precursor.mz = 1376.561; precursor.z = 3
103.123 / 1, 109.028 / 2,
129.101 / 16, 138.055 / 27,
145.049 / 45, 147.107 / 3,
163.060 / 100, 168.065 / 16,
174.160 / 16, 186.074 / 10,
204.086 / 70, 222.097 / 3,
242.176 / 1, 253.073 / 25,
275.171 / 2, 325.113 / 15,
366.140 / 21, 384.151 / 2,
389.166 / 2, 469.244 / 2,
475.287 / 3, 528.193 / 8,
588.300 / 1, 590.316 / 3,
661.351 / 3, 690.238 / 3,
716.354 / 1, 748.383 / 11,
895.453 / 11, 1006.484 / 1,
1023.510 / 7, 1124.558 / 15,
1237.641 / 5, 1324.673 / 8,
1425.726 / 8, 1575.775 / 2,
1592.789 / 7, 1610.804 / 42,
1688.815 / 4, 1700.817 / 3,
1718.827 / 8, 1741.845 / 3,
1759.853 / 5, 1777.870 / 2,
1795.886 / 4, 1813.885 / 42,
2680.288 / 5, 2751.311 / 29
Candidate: NATSLTQFSADSLQK carrying about 2515 Da of N-glycan of unsettled composition, taking the precursor as the M+2 isotope peak (good)
Measured neutral mass: 4126.661 Da
Identified fragments:
103.123 / 1 [unknown], 109.028 / 2 [unknown],
129.101 / 16 [y1-H2O], 138.055 / 27 [ox HexNAc fragment],
145.049 / 45 [unknown], 147.107 / 3 [unknown],
163.060 / 100 [unknown], 168.065 / 16 [ox HexNAc-2H2O],
174.160 / 16 [unknown], 186.074 / 10 [ox HexNAc-H2O],
204.086 / 70 [ox HexNAc], 222.097 / 3 [unknown],
242.176 / 1 [unknown], 253.073 / 25 [unknown],
275.171 / 2 [y2], 325.113 / 15 [unknown],
366.140 / 21 [ox HexHexNAc], 384.151 / 2 [unknown],
389.166 / 2 [unknown], 469.244 / 2 [b5-H2O],
475.287 / 3 [y4], 528.193 / 8 [ox Hex2HexNAc],
588.300 / 1 [b6], 590.316 / 3 [y5],
661.351 / 3 [y6], 690.238 / 3 [unknown],
716.354 / 1 [b7], 748.383 / 11 [y7],
895.453 / 11 [y8], 1006.484 / 1 [y9-NH3],
1023.510 / 7 [y9], 1124.558 / 15 [y10],
1237.641 / 5 [y11], 1324.673 / 8 [y12],
1425.726 / 8 [y13], 1575.775 / 2 [unknown],
1592.789 / 7 [unknown], 1610.804 / 42 [Y0],
1688.815 / 4 [unknown], 1700.817 / 3 [unknown],
1718.827 / 8 [unknown], 1741.845 / 3 [unknown],
1759.853 / 5 [unknown], 1777.870 / 2 [unknown],
1795.886 / 4 [unknown], 1813.885 / 42 [Y1],
2680.288 / 5 [unknown], 2751.311 / 29 [unknown]

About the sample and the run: Proteins were digested with trypsin.